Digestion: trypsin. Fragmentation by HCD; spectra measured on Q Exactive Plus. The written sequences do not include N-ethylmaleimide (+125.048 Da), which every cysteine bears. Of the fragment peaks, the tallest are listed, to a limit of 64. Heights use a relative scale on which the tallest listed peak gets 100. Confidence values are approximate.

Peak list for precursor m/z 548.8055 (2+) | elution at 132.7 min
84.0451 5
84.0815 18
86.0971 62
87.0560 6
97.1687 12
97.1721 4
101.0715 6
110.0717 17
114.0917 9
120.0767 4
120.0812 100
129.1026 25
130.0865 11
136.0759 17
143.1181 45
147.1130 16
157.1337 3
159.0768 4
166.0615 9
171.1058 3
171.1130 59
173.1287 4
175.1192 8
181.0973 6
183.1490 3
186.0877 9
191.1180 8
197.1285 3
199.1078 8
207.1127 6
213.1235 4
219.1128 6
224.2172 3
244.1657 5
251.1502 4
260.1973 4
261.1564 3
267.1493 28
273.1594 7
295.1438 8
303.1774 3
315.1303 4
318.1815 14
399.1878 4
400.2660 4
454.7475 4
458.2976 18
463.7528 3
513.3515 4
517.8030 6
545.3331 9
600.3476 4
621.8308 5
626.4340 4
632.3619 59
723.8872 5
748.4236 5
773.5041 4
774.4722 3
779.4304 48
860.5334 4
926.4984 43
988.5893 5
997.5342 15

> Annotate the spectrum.
immonium K-NH3 at 84.08 | immonium L/I at 86.10 | immonium F at 120.08 | y1-H2O at 129.10 | y1-NH3 at 130.09 | a2 at 143.12 | y1 at 147.11 | b2 at 171.11 | internal-PT-H2O at 181.10 | internal-AF-CO at 191.12 | internal-PT at 199.11 | internal-AF at 219.11 | y2 at 260.20 | internal-FF-CO at 267.15 | internal-FF at 295.14 | b3 at 318.18 | y8-H2O++ at 454.75 | y4 at 458.30 | y8++ at 463.75 | y5 at 545.33 | y6 at 632.36 | y7 at 779.43 | y8 at 926.50 | y9 at 997.53

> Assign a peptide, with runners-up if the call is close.
VAFFSSPTIK
Match probability: 0.99

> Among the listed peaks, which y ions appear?
y1, y2, y4, y5, y6, y7, y8 and y9.

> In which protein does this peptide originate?
DNA polymerase alpha catalytic subunit (PolA1, P26019), residues 234 to 243.

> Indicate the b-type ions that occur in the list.
b2 and b3.